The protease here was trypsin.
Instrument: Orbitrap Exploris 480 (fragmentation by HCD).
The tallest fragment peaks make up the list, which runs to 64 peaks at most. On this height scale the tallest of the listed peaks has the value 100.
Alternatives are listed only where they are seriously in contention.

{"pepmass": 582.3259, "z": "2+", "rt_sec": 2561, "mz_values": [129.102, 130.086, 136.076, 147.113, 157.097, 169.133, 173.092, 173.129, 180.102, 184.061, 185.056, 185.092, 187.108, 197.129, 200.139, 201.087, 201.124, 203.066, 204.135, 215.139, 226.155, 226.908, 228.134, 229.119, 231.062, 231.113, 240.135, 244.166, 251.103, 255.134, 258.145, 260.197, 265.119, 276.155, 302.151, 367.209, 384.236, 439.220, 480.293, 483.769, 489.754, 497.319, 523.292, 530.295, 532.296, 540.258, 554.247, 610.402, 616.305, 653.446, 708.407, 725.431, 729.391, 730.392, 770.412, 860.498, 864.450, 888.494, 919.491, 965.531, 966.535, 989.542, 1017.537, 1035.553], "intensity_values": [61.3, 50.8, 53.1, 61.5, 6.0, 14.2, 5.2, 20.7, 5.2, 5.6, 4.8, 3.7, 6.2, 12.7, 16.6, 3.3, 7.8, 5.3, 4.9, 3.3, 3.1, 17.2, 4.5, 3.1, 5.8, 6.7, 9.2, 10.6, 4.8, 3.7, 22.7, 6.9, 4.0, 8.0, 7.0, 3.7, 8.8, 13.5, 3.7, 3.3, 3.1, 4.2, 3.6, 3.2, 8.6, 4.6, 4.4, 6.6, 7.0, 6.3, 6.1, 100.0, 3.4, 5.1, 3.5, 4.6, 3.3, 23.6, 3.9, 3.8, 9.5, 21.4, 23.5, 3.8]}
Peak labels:
129.102  y1-H2O
130.086  y1-NH3
136.076  imm. Y
147.113  y1
200.139  a2
201.124  internal-ID-CO
228.134  b2
229.119  internal-ID
258.145  y2-H2O
276.155  y2
367.209  b3-NH3
384.236  b3
439.220  y3
480.293  b4-NH3
497.319  b4
554.247  y4
610.402  b5
708.407  b6-NH3
725.431  b6
860.498  a7
888.494  b7
919.491  y7-NH3
989.542  a8
1017.537  b8
Peptide candidates:
1. NIRLIDYEK (99%)
PTMs: none
Precursor mass error: +2.3 ppm
Intensity explained: 67%
Backbone bonds with an ion: 7 of 8
Stretches of unproven order: N1-I2